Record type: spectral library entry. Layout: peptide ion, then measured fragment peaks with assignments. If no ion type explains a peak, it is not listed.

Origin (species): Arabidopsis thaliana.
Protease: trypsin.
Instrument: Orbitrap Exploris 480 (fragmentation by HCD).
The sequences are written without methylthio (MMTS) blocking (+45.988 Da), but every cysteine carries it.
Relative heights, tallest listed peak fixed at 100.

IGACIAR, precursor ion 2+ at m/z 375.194
143.118;8% = a2
158.093;4% = y1-NH3
171.113;20% = b2
175.119;15% = y1
229.130;4% = y2-NH3
242.151;3% = b3
246.158;3% = y2
278.064;6% = internal GAC
334.126;3% = internal ACI
359.241;4% = y3
508.240;11% = y4
579.276;26% = y5
636.297;100% = y6
ID confidence: very strong, 99%

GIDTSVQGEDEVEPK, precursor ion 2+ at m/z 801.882
129.103;10% = y1-H2O
143.118;77% = a2
147.114;9% = y1
159.113;7% = internal SV-CO
171.077;10% = internal TS-H2O
171.113;32% = b2
187.108;6% = internal SV
189.088;18% = internal TS
199.072;7% = internal DT-H2O
217.083;26% = internal DT
226.156;10% = y2-H2O
228.135;17% = internal VQ
229.120;7% = internal ID
244.166;75% = y2
286.140;25% = b3
355.199;31% = y3-H2O
369.178;5% = b4-H2O
373.209;12% = y3
387.189;14% = b4
431.143;4% = internal GEDE
456.211;15% = b5-H2O
472.277;16% = y4
474.220;7% = b5
515.741;5% = y9^2+
555.280;14% = b6-H2O
601.321;15% = y5
716.347;14% = y6
845.390;13% = y7
902.413;100% = y8
1012.461;20% = y9-H2O
1013.447;58% = y9-NH3
1030.473;54% = y9
1129.541;37% = y10
1216.571;41% = y11
1317.625;15% = y12
1432.649;16% = y13
ID confidence: strong, 90%